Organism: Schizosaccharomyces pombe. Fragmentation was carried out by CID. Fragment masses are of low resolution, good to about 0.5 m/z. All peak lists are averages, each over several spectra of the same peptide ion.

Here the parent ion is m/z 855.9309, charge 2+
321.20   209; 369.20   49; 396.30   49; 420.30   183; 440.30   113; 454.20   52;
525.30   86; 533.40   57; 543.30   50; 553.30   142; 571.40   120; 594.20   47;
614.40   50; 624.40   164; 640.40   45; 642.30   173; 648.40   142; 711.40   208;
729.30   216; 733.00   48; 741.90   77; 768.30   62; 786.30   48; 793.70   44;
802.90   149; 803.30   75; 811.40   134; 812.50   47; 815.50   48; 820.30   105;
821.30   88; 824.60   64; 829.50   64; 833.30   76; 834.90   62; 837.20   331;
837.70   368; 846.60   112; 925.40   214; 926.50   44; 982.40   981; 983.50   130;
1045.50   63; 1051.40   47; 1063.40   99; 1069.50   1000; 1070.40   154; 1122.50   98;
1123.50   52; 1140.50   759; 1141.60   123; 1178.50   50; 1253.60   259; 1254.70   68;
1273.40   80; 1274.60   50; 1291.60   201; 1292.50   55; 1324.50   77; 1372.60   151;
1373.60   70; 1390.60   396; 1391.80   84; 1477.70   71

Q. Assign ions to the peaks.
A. y3 (321.20) | b4-H2O (369.20) | y4 (420.30) | b5-H2O (440.30) | y8-H2O 2+ (454.20) | y5 (533.40) | a6 (543.30) | b6-H2O (553.30) | b6 (571.40) | a7 (614.40) | b7-H2O (624.40) | b7 (642.30) | y6 (648.40) | b8-H2O (711.40) | b8 (729.30) | y15 2+ (741.90) | b9-H2O (768.30) | b9 (786.30) | y7 (811.40) | y7 M+1 (812.50) | y8 (925.40) | y8 M+1 (926.50) | y9 (982.40) | y9 M+1 (983.50) | b11-H2O (1045.50) | y10-H2O (1051.40) | b11 (1063.40) | y10 (1069.50) | y10 M+1 (1070.40) | y11-H2O (1122.50) | y11 (1140.50) | y11 M+1 (1141.60) | b12 (1178.50) | y12 (1253.60) | y12 M+1 (1254.70) | b13 (1291.60) | b13 M+1 (1292.50) | y13 (1324.50) | b14-H2O (1372.60) | b14 (1390.60) | b15 (1477.70)

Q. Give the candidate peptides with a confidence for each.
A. EVSAALASGNYDIVSSK, firm, 99%